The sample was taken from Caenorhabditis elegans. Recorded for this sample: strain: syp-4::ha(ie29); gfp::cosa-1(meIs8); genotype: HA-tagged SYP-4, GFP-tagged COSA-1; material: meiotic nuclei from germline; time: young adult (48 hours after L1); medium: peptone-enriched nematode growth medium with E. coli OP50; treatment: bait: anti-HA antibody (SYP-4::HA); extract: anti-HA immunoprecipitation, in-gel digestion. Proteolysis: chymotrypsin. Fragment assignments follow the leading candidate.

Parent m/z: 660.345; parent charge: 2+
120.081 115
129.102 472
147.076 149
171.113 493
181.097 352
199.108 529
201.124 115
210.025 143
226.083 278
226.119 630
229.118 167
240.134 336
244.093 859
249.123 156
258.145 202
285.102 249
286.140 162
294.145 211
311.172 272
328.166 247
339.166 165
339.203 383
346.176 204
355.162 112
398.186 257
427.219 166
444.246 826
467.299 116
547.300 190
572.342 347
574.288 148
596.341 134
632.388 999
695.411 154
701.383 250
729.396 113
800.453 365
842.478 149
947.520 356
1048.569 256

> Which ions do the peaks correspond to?
444.246 y4
572.342 y5
701.383 y6
800.453 y7
947.520 y8
1048.569 y9
201.124 y2-H2O
427.219 y4-NH3
355.162 b4-H2O
147.076 a2
286.140 SPT internal
328.166 PTF-H2O internal
339.203 PQI internal
346.176 PTF internal
467.299 KPQI internal
574.288 PTFVE internal
120.081 Imm-F

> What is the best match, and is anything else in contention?
SSPTFVEKPQIS 99%

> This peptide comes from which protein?
Disorganized muscle protein 1 (dim-1, Q18066), residues 420 to 431.

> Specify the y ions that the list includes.
y4, y5, y6, y7, y8 and y9.

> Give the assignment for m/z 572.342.
The peak at m/z 572.342 is assigned to y5, which represents the last 5 residues (KPQIS), charge 1+.